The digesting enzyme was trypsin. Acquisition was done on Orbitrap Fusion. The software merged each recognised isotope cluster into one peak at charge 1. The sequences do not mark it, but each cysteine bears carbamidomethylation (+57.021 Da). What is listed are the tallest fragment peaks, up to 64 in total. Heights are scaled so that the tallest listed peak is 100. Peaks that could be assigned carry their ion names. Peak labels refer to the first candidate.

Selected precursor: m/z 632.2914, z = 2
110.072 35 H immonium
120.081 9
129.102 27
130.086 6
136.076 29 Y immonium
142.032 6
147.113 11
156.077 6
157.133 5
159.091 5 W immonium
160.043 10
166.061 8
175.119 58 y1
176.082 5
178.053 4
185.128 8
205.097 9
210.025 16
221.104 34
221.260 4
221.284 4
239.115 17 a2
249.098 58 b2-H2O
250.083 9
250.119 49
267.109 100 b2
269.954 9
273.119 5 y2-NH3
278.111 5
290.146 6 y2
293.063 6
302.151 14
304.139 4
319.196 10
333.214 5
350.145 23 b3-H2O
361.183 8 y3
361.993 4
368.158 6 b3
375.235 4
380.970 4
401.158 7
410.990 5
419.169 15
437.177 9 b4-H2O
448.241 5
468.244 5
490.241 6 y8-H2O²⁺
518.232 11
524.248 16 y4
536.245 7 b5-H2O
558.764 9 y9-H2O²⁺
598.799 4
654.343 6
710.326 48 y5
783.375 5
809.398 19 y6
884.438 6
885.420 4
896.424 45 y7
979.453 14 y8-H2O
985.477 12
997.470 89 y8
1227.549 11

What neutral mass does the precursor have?
It comes to 1262.568 Da, via (m/z − 1.00728) × 2.

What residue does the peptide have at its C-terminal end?
Arginine (R)

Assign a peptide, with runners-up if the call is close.
EHTSVWYADR (near certain, 99%)

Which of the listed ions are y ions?
y1, y2, y3, y4, y5, y6, y7 and y8.